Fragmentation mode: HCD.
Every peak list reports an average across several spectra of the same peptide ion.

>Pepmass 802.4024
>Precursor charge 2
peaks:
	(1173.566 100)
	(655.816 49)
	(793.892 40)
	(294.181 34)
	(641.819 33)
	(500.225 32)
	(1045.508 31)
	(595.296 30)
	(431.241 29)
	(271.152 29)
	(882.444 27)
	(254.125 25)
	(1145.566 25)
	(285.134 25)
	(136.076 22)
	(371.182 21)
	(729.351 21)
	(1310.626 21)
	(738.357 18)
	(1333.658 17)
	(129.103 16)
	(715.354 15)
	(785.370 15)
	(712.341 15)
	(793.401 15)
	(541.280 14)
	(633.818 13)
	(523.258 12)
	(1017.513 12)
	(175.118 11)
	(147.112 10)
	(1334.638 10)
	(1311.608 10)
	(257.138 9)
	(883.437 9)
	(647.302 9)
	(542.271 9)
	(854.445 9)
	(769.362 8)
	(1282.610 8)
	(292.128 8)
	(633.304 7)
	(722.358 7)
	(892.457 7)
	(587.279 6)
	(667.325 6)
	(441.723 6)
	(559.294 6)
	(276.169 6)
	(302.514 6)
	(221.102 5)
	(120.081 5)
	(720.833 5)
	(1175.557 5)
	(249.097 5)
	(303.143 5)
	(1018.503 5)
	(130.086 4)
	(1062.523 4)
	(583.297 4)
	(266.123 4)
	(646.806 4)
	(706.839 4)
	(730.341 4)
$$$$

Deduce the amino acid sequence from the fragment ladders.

Given a precursor m/z of 802.4024 and a charge of 2+, the neutral mass equals 1602.790 Da.

Starting from water plus a proton (19.018), the y series reads from the C-terminus:
y1 147.112: +128.094 = K
y2 294.181: +147.069 = F
y3 431.241: +137.060 = H
y4 559.294: +128.053 = Q
y5 722.358: +163.064 = Y
y7 892.457: +170.099 = possibly A + V, or G + L/I
y 1333.658: +441.201 = a gap, left open
From the last y ion to the whole peptide (MH+): 270.14 = possibly N + R

b ladder as read from the N-terminus, with a proton (1.007) as the base:
b2 271.152: +270.145 = possibly N + R
b 583.297: +312.145 = a gap, left open
b 712.341: +129.044 = E
b 769.362: +57.021 = G
b 882.444: +113.082 = L/I
b 1045.508: +163.064 = Y
b 1173.566: +128.058 = Q
b 1310.626: +137.060 = H
Taking water and the last b ion from MH+ leaves 275.16 = possibly F + K

The steps fix {270.145}{312.145}EGLYQHFK, where a mass stands for residues that they leave open. Leu and Ile weigh the same, so both are written L.

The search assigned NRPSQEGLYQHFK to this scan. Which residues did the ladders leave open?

The gap of 270.145 is NR, calculated 270.144.
The gap of 312.145 is PSQ, calculated 312.143.
Total: 1602.790 Da calculated, 1602.790 Da from the precursor.

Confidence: 99%
Peak identities: y1 147.112, y2 294.181, y3 431.241, y4 559.294, y5 722.358, y7 892.457, y11 1333.658, y11²⁺ 667.325, b2 271.152, b5 583.297, b6 712.341, b7 769.362, b8 882.444, b8²⁺ 441.723, b9 1045.508, b9²⁺ 523.258, b10 1173.566, b10²⁺ 587.279, b11 1310.626, b11²⁺ 655.816, b12²⁺ 729.351, y1-H2O 129.103, y1-NH3 130.086, y2-H2O 276.169, y4-NH3 542.271, b2-NH3 254.125, b11-H2O²⁺ 646.806, b11-NH3²⁺ 647.302, b12-NH3²⁺ 720.833, a8 854.445, a9 1017.513, a10 1145.566, p-H2O²⁺ 793.401, p-NH3²⁺ 793.892, HF-CO internal 257.138, QH internal 266.123, HF internal 285.134, YQ internal 292.128, Imm-F 120.081, Imm-Y 136.076, b8 iso1 883.437, a9 iso1 1018.503, b11 iso1 1311.608